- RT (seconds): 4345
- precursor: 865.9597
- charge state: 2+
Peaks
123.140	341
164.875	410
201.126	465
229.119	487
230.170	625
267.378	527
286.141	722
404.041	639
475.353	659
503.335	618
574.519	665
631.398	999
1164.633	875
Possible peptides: {"DLGIASELWDPVFIR": "60%"}
Measured neutral mass: 1729.905 Da
What each peak is: y(5) = 631.398, b(2) = 229.119, b(3) = 286.141, a(2) = 201.126

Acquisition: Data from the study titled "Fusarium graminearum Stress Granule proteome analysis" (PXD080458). The sample material stems from Fusarium graminearum. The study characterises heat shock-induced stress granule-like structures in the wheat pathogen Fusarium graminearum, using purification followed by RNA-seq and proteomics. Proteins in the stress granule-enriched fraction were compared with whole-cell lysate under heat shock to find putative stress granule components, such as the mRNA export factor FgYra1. Peptides were produced with trypsin as the protease. The mass spectrometer was Q Exactive.